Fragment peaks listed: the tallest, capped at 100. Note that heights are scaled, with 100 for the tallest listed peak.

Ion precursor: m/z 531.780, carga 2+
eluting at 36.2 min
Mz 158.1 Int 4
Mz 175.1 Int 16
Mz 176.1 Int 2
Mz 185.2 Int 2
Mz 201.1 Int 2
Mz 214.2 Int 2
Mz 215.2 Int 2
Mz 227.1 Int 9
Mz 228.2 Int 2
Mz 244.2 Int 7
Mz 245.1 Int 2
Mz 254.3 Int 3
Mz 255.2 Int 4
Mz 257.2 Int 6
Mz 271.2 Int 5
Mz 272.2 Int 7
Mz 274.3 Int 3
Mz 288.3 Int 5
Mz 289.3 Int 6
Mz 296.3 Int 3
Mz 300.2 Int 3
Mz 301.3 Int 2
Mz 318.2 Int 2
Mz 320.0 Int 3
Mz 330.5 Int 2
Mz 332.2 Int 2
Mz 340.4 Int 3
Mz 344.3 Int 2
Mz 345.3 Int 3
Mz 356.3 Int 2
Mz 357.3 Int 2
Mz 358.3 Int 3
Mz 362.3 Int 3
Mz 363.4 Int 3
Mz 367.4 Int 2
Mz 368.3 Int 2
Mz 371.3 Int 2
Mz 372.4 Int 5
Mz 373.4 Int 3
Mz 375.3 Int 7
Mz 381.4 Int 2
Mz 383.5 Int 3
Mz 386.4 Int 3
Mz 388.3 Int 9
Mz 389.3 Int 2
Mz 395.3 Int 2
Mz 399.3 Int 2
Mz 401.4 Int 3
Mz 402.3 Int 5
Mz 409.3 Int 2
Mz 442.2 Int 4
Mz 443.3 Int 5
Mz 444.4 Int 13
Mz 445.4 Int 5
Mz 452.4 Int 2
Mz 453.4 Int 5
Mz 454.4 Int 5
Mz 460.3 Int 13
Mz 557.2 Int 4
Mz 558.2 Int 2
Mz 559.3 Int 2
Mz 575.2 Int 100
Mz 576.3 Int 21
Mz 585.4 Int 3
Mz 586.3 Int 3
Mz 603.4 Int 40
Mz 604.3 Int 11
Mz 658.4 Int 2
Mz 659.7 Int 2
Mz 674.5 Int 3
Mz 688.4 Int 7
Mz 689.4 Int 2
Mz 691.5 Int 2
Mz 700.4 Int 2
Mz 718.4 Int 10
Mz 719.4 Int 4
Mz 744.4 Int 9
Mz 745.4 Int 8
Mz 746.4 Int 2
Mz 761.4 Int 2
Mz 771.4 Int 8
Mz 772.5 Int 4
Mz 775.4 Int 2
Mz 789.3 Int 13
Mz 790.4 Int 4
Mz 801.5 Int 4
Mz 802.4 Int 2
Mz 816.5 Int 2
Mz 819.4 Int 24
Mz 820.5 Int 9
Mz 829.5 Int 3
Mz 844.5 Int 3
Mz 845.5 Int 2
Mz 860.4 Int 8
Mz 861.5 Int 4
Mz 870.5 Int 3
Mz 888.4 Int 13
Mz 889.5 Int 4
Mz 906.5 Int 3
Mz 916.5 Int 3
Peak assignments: y1 +R (175.1); y2 +V (274.3); y3 +T (375.3); y5 +DL (603.4); y6 +D (718.4); y7 +T (819.4); b2 +SR (244.2); b3 +T (345.3); b4 +D (460.3); b5 +D (575.2); b6 +L (688.4); b7 +T (789.3); b8 +V (888.4); y1-NH3 (158.1); y2-NH3 (257.2); y3-NH3 (358.3); y5-H2O (585.4); y6-H2O (700.4); y7-H2O (801.5); b2-NH3 (227.1); b4-H2O (442.2); b4-NH3 (443.3); b5-H2O (557.2); b7-H2O (771.4); b8-H2O (870.5); b5 isotope (576.3); y5 isotope (604.3); b6 isotope (689.4); y6 isotope (719.4); b7 isotope (790.4); y7 isotope (820.5); b8 isotope (889.5)
Sequence: SRTDDLTVR (confidence 99%)
Modifications: none
Chemical formula: C42H75N15O17
Share of listed intensity explained: 62%
From protein: Uncharacterized protein (B9G79_14770, A0A1Z3NBB9)
Location: 294-302
Taxon: Bdellovibrio bacteriovorus

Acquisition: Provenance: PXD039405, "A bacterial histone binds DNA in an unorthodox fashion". Sample details: organism: Bdellovibrio bacteriovorus; material: cells; extract: sucrose gradient top fraction (soluble cytosolic proteins); method: LTQ Orbitrap Velos, CID, 120 min stepped gradient. The proteins were cleaved with trypsin. For these spectra the fragmentation method was CID. Fragment tolerance: 0.5 m/z.